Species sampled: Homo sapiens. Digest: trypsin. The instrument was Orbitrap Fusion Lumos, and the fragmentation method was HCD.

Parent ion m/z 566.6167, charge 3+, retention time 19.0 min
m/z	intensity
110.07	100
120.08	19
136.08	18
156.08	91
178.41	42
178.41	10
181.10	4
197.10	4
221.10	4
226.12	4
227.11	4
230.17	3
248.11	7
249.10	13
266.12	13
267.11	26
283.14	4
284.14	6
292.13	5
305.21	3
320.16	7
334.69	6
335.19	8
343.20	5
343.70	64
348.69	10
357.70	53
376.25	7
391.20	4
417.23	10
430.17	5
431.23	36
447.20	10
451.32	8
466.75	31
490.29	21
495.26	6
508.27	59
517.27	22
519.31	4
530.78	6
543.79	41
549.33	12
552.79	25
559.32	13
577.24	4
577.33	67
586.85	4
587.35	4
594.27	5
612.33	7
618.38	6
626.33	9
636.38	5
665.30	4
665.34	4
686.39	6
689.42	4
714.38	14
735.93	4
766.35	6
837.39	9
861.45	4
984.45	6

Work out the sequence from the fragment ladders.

The 3+ precursor at m/z 566.6167 corresponds to a neutral mass of 1696.828 Da.

In the y series, reading runs from the C-terminus and begins at water plus a proton (19.018):
y1 156.08: +137.06 = H
y2 284.14: +128.06 = Q
y3 447.20: +163.06 = Y
y4 594.27: +147.07 = F
y5 665.30: +71.03 = A
y6 766.35: +101.05 = T
y7 837.39: +71.04 = A
y8 984.45: +147.06 = F
The whole peptide (MH+) lies 713.39 above the last y ion, matching residues not identified by this step

b ions, from the N-terminus, starting at a proton (1.007):
b1 376.25: +375.24 = A with the terminal +304.21
b2 490.29: +114.04 = N
b3 577.33: +87.04 = S
b4 714.38: +137.05 = H
b5 861.45: +147.07 = F

The match is (+304.21)-ANSHFATAFYQH (calculated mass 1696.828 Da).

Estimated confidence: high, 99%
Peak annotations: 110.07 (immonium H); 156.08 (y1+); 577.33 (b3+); 508.27 (b7-H2O++); 357.70 (b4++); 543.79 (b8-H2O++); 431.23 (b5++); 466.75 (b6++); 267.11 (y2-NH3+); 552.79 (b8++); 517.27 (b7++); 490.29 (b2+); 120.08 (immonium F); 136.08 (immonium Y); 714.38 (b4+); 559.32 (b3-H2O+); 266.12 (y2-H2O+); 549.33 (a3+); 348.69 (b4-H2O++); 447.20 (y3+); 626.33 (b9++); 837.39 (y7+); 376.25 (b1+); 320.16 (internal FAT); 284.14 (y2+); 984.45 (y8+); 686.39 (a4+); 766.35 (y6+); 594.27 (y4+); 430.17 (y3-NH3+); 292.13 (internal YQ); 665.30 (y5+); 391.20 (internal FATA); 861.45 (b5+); 577.24 (y4-NH3+); 305.21 (tag ion)